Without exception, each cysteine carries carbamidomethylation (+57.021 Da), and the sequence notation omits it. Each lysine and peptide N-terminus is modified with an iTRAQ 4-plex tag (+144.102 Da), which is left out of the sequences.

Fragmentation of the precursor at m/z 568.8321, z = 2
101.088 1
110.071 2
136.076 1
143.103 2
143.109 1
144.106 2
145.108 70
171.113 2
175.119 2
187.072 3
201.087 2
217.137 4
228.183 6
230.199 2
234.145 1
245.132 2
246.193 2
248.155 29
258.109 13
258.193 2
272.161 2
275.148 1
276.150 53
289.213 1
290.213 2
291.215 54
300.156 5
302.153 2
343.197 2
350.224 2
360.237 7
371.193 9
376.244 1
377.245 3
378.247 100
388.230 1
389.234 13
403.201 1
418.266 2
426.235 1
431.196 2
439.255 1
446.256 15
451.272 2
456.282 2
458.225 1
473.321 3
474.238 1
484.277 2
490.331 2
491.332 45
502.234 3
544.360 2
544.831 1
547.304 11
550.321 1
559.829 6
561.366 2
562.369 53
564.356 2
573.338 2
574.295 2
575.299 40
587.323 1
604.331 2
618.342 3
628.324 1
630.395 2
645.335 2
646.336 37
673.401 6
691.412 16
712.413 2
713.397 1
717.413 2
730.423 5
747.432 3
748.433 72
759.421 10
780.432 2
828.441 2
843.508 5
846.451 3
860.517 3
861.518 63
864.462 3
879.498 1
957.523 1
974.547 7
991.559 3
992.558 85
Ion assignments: 145.108 = cleaved tag, 171.113 = internal LG, 187.072 = internal GE, 201.087 = internal EA, 248.155 = a1, 258.109 = internal GEA, 272.161 = internal ALS, 276.150 = b1, 291.215 = y1, 300.156 = internal LGE, 360.237 = y2-H2O, 371.193 = internal LGEA, 378.247 = y2, 389.234 = b2, 446.256 = b3, 473.321 = y3-H2O, 491.332 = y3, 544.360 = y4-H2O, 547.304 = a4, 559.829 = parent-H2O++, 562.369 = y4, 575.299 = b4, 618.342 = a5, 628.324 = b5-H2O, 646.336 = b5, 673.401 = y5-H2O, 691.412 = y5, 730.423 = y6-H2O, 748.433 = y6, 759.421 = b6, 828.441 = b7-H2O, 843.508 = y7-H2O, 846.451 = b7, 861.518 = y7
Hits:
1) MLGEALSK 99%
Chemical formula: C44[13C]6H89N11[15N]2O14S | Calculated monoisotopic mass: 1135.6515 Da | Mass error: -1.6 ppm | Matched intensity: 79% | Source protein: Prohibitin-2 (Phb2, O35129) | Protein's organism: Mus musculus

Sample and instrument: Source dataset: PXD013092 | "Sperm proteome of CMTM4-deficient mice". The sample analysed here came from Mus musculus. Recorded for this sample: material: sperm; itraq mix: Cmtm4 knockout and wild type. Protease: trypsin. Acquired on Q Exactive.